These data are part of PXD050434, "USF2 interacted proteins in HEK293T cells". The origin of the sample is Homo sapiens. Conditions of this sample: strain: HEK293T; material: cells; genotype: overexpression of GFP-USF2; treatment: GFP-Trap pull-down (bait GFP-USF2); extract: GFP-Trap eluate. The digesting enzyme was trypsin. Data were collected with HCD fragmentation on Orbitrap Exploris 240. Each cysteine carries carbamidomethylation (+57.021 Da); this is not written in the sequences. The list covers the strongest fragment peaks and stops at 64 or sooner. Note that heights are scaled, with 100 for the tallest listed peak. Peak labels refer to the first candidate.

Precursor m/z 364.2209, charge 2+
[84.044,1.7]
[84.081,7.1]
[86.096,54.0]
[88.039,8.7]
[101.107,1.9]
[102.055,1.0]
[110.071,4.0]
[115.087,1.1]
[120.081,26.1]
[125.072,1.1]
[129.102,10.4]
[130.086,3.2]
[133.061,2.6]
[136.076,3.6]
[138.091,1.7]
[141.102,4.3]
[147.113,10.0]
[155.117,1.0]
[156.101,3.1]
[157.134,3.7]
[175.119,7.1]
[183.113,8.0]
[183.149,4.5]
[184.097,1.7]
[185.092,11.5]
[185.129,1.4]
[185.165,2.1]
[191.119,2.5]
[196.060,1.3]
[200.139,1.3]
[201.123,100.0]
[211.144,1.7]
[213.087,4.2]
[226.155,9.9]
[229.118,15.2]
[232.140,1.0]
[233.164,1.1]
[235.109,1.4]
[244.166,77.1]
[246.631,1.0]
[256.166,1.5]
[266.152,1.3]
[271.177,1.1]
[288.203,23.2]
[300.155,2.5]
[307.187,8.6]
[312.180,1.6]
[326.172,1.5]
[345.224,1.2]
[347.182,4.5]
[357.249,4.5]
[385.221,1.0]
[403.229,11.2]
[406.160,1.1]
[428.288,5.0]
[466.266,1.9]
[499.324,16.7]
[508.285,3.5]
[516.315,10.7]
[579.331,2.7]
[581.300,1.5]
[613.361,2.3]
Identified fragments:
| m/z | ion |
|---|---|
| 201.123 | a2 |
| 244.166 | y2 |
| 86.096 | imm L/I |
| 499.324 | y5 |
| 229.118 | b2 |
| 129.102 | y1-H2O |
| 147.113 | y1 |
| 226.155 | y2-H2O |
| 88.039 | a1 |
| 84.081 | imm K-NH3 |
| 428.288 | y4 |
| 183.149 | int IP-CO |
| 357.249 | y3 |
| 157.134 | int LA-CO |
| 130.086 | y1-NH3 |
| 300.155 | b3 |
| 466.266 | b5-H2O |
| 101.107 | imm K |
| 211.144 | int IP |
| 256.166 | int LAA |
| 185.129 | int LA |
Rank 1: DLAAIPK 0.98
Formula: C33H58N8O10
Mass error: -0.5 ppm
Share of listed intensity explained: 66%
Backbone bonds with an ion: 5 of 6
Observed mass: 726.427 Da